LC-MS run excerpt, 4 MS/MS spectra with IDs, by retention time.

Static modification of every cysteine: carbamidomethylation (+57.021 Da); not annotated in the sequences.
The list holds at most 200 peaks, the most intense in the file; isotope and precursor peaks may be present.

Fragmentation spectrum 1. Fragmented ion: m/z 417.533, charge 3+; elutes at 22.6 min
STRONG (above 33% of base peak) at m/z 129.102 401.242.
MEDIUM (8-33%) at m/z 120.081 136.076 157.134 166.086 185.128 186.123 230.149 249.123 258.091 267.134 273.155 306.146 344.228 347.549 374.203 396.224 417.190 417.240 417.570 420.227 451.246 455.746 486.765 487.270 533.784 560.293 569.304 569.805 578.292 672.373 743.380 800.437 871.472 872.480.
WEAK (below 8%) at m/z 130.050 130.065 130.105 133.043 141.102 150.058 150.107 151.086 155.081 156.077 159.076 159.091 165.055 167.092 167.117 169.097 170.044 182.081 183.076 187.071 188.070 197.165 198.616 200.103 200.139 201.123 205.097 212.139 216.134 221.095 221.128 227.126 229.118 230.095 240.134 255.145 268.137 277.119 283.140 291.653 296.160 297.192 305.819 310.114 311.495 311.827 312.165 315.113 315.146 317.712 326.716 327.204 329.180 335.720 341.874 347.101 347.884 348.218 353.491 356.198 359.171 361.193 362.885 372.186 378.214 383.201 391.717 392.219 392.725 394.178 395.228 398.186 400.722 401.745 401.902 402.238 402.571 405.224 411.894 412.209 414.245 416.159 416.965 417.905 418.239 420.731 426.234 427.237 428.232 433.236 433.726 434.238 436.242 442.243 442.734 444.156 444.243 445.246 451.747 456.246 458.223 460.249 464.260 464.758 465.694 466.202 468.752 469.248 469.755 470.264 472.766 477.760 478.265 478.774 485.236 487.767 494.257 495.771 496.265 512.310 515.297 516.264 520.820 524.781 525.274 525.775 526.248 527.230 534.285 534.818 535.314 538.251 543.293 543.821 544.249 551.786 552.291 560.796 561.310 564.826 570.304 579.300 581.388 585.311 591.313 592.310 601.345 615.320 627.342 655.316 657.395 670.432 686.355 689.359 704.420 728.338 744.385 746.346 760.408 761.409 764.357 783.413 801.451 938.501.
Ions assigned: 133.043 (imm(C(cam))); 159.091 (imm(W)); 205.097 (y1); 212.139 (b2-H2O); 230.149 (b2); 306.146 (y2); 327.204 (b3); 434.238 (y3); 526.248 (b5-H2O); 527.230 (b5-NH3); 544.249 (b5); 578.292 (y5); 579.300 (y5 M+1); 746.346 (y7-H2O); 764.357 (y7)
Rank 1: KTPCGEGSKTW
Posterior probability: 0.90

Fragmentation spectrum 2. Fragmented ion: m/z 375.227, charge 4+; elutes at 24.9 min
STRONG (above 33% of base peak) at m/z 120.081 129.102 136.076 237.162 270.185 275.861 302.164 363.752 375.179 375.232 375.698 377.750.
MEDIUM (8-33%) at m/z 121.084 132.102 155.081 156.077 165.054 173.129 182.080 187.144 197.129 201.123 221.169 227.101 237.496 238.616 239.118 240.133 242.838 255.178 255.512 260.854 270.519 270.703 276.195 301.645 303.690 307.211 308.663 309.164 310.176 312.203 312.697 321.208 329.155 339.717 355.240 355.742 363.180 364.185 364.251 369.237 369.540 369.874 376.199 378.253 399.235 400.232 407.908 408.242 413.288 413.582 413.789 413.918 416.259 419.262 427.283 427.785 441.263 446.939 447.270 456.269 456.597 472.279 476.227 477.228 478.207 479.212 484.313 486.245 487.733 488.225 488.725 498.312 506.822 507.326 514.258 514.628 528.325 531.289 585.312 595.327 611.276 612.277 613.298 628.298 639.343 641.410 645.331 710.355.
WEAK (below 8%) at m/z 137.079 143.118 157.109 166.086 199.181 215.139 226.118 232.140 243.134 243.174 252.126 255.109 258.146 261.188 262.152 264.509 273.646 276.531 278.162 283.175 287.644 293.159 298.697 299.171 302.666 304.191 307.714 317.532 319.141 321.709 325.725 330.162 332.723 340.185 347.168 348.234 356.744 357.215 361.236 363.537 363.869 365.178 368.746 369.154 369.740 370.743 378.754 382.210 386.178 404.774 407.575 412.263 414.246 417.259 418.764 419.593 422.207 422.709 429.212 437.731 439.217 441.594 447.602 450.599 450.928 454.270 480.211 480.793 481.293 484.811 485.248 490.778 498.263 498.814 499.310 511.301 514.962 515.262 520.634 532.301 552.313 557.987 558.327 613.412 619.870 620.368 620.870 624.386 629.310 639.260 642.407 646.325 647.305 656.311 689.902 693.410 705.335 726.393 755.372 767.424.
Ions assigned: 132.102 (y1); 243.134 (y2-NH3); 312.203 (b5-H2O(2+)); 312.697 (b5-NH3(2+)); 321.208 (b5(2+)); 321.709 (b5(2+) M+1); 357.215 (internal DKI); 368.746 (b6-H2O(2+)); 369.237 (b6-NH3(2+)); 369.740 (b6-NH3(2+) M+1); 377.750 (b6(2+)); 378.253 (b6(2+) M+1); 378.754 (b6(2+) M+2); 386.178 (internal NDR); 399.235 (y3-NH3); 400.232 (b3); 413.582 (b10(3+)); 413.918 (b10(3+) M+1); 416.259 (y3); 427.283 (b7(2+)); 427.785 (b7(2+) M+1); 456.269 (b11(3+)); 485.248 (internal VNDR); 511.301 (b4-NH3); 514.258 (y4-NH3); 515.262 (y4-NH3 M+1); 528.325 (b4); 531.289 (y4); 613.412 (a5); 619.870 (b10(2+)); 620.368 (b10(2+) M+1); 620.870 (b10(2+) M+2); 624.386 (b5-NH3); 641.410 (b5); 642.407 (b5 M+1); 645.331 (y5); 726.393 (y6-H2O)
Rank 1: KRDKIIVNDRQL
Posterior probability: 0.99

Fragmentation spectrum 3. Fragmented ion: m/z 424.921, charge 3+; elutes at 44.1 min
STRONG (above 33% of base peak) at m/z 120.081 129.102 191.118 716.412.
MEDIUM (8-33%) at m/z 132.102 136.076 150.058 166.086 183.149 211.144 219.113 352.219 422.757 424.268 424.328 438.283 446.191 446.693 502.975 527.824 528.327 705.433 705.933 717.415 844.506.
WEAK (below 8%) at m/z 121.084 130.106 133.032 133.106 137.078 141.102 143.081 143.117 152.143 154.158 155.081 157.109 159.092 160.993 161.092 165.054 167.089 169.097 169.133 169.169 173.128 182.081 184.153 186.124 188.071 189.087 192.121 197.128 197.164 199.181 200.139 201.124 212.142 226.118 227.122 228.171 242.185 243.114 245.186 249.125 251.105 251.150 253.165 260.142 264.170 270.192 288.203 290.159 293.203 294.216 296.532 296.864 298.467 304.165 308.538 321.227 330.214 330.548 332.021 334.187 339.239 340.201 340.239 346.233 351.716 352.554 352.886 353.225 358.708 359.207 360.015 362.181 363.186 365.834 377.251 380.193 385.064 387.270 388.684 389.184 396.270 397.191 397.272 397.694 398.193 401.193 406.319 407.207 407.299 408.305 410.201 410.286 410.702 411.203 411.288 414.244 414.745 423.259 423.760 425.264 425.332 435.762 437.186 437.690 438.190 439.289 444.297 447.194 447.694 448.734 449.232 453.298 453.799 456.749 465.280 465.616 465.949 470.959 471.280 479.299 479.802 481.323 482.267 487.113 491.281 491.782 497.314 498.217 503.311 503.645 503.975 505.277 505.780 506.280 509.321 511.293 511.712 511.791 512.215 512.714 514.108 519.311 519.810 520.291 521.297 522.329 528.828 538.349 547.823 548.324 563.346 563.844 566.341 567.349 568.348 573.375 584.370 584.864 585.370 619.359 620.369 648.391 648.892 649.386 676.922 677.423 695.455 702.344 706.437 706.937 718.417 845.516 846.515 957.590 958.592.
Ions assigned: 120.081 (imm(F)); 121.084 (imm(F) M+1); 141.102 (internal AP-CO); 150.058 (y1); 169.097 (internal AP); 169.133 (internal PV-CO); 183.149 (internal PL-CO); 184.153 (internal PL-CO M+1); 191.118 (a2); 192.121 (a2 M+1); 197.128 (internal PV); 211.144 (internal PL); 219.113 (b2); 242.185 (internal LK); 251.105 (y2); 270.192 (internal RI); 339.239 (internal PLK); 340.239 (internal PLK M+1); 352.219 (y9(3+)); 352.554 (y9(3+) M+1); 352.886 (y9(3+) M+2); 358.708 (y6(2+)); 359.207 (y6(2+) M+1); 414.244 (y7-NH3(2+)); 414.745 (y7-NH3(2+) M+1); 422.757 (y7(2+)); 423.259 (y7(2+) M+1); 423.760 (y7(2+) M+2); 479.299 (y8(2+)); 479.802 (y8(2+) M+1); 481.323 (internal KPVR); 519.311 (y9-NH3(2+)); 519.810 (y9-NH3(2+) M+1); 520.291 (y4); 521.297 (y4 M+1); 527.824 (y9(2+)); 528.327 (y9(2+) M+1); 528.828 (y9(2+) M+2); 563.346 (y10(2+)); 563.844 (y10(2+) M+1); 619.359 (y5); 716.412 (y6); 717.415 (y6 M+1); 718.417 (y6 M+2); 844.506 (y7); 845.516 (y7 M+1); 846.515 (y7 M+2); 957.590 (y8); 958.592 (y8 M+1)
Rank 1: FAPLKPVRITM
Posterior probability: 0.99

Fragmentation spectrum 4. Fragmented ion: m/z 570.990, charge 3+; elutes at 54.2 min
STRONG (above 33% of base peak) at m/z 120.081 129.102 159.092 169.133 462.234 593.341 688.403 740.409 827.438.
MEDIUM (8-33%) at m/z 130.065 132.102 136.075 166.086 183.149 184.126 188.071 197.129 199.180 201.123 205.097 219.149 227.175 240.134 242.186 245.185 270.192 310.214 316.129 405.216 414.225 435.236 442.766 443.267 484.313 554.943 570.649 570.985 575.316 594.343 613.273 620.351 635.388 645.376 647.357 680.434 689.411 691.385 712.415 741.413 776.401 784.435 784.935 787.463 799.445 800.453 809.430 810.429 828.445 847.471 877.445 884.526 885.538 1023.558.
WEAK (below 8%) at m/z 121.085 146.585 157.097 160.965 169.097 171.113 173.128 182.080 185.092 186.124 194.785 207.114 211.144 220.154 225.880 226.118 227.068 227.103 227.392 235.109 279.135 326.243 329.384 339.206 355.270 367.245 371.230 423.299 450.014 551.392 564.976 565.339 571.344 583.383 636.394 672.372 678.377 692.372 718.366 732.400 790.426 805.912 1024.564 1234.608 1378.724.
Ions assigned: 120.081 (imm(F)); 121.085 (imm(F) M+1); 157.097 (internal SP-CO); 159.092 (imm(W)); 169.133 (internal PV-CO); 183.149 (internal LP-CO); 184.126 (b3(2+)); 185.092 (internal SP); 197.129 (internal PV); 199.180 (internal II-CO); 205.097 (y1); 207.114 (internal FS-CO); 211.144 (internal LP); 227.103 (internal PE); 227.175 (internal II); 235.109 (internal FS); 242.186 (internal IK); 270.192 (b2); 310.214 (internal PVI); 316.129 (y2-H2O); 326.243 (internal VII); 355.270 (internal IIK); 367.245 (b3); 371.230 (internal IKE); 405.216 (b7-H2O(2+)); 414.225 (b7(2+)); 423.299 (internal PVII); 442.766 (y7(2+)); 443.267 (y7(2+) M+1); 462.234 (y3); 484.313 (internal IIKE); 551.392 (internal PVIIK); 575.316 (y4); 593.341 (b5); 594.343 (b5 M+1); 680.434 (internal PVIIKE); 688.403 (y5); 689.411 (y5 M+1); 712.415 (a6); 740.409 (b6); 741.413 (b6 M+1); 787.463 (y6); 799.445 (a7); 800.453 (a7 M+1); 809.430 (b7-H2O); 810.429 (b7-H2O M+1); 827.438 (b7); 828.445 (b7 M+1); 884.526 (y7); 885.538 (y7 M+1); 1023.558 (b9); 1024.564 (b9 M+1)
Rank 1: RLPPEFSPVIIKEW
Posterior probability: 0.99

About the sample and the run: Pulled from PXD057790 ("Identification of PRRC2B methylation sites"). The sample derives from Homo sapiens. Protease used: chymotrypsin. Instrument and fragmentation method: Q Exactive, HCD.